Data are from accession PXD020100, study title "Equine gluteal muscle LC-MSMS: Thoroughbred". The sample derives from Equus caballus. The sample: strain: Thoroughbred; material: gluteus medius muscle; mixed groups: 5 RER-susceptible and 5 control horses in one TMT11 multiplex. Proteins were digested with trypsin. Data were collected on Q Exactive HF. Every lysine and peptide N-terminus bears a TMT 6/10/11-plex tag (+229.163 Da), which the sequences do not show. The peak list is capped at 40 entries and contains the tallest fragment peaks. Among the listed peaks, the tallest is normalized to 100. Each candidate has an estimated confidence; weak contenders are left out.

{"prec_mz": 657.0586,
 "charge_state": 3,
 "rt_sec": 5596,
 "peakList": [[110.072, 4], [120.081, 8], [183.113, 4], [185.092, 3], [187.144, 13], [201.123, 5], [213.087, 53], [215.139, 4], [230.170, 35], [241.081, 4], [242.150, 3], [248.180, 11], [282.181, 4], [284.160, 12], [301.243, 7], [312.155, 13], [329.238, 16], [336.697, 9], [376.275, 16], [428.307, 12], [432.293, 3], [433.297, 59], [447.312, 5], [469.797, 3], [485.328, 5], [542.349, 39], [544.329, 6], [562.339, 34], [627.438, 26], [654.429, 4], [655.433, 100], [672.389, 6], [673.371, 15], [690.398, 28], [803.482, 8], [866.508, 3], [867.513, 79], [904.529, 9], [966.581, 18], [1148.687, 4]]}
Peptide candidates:
* VVGGLPDVVTIQEGK (prob. 99%)
Modified residues: only the fixed ones
Monoisotopic mass: 1968.1661 Da
Intensity explained: 91%
Backbone bonds with an ion: 13 of 14
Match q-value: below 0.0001
Protein's organism: Equus caballus
Residues whose order the peaks leave open: P6-D7
Interpreted peaks: b5 = 655.433 | b7 = 867.513 | y2 = 433.297 | internal PD = 213.087 | b4 = 542.349 | whole tag = 230.170 | y3 = 562.339 | y4 = 690.398 | a5 = 627.438 | b8 = 966.581 | y1 = 376.275 | b1 = 329.238 | y4-NH3 = 673.371 | internal TI-CO = 187.144 | internal PDV = 312.155 | b2 = 428.307 | y4-H2O²⁺ = 336.697 | y6 = 904.529 | y5 = 803.482 | a1 = 301.243 | y4-H2O = 672.389 | y3-H2O = 544.329 | b3 = 485.328 | internal VT = 201.123 | b10-H2O = 1148.687 | internal TI = 215.139 | internal VT-H2O = 183.113 | internal PD-CO = 185.092 | internal IQ = 242.150